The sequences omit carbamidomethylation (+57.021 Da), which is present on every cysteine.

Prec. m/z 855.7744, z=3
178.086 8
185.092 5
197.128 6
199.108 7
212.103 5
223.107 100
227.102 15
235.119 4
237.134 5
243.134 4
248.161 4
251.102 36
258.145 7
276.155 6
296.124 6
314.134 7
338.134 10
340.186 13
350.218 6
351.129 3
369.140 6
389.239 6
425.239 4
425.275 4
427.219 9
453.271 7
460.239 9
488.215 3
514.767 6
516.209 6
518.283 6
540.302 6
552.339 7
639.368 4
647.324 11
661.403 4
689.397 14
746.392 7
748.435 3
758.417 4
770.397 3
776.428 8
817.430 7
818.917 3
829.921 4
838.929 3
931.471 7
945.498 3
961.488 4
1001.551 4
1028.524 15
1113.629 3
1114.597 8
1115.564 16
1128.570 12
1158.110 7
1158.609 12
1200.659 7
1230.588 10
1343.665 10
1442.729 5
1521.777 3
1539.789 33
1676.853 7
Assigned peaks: 185.092: SP internal, 197.128: PV internal, 199.108: PE-CO internal, 212.103: PN internal, 223.107: a2, 227.102: PE internal, 235.119: HP internal, 237.134: VH internal, 243.134: EL internal, 251.102: b2, 258.145: y2-H2O, 276.155: y2, 296.124: SPE-H2O internal, 314.134: SPE internal, 338.134: b3, 340.186: PEL internal, 350.218: IVH internal, 389.239: y3, 425.239: PVLD internal, 427.219: SPEL internal, 453.271: PELI internal, 514.767: y9^2+, 518.283: y4, 552.339: PELIV internal, 647.324: y5, 689.397: PELIVH internal, 746.392: y6, 770.397: y14^2+, 817.430: y7, 829.921: y15-H2O^2+, 838.929: y15^2+, 931.471: y8, 1001.551: y18^2+, 1028.524: y9, 1114.597: y20^2+, 1115.564: y10, 1158.110: y21^2+, 1158.609: y21^2+ iso1, 1230.588: y11, 1343.665: y12, 1442.729: y13, 1521.777: y14-H2O, 1539.789: y14, 1676.853: y15
Top candidate: SYSPELIVHPVLDSPNAVEEIEK, probability 99%
Chemical formula: C115H181N27O39
Monoisotopic mass: 2564.3010 Da
Matched intensity: 82%
Bonds covered: 17 of 22
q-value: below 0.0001
Taxon: Dicentrarchus labrax
Neutral mass: 2564.301 Da

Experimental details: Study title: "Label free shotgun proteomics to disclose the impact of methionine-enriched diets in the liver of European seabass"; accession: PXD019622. The biological material was derived from Dicentrarchus labrax. The sample: material: liver; time: 85 days of feeding. The peptides result from digestion with trypsin. Instrument = Q Exactive.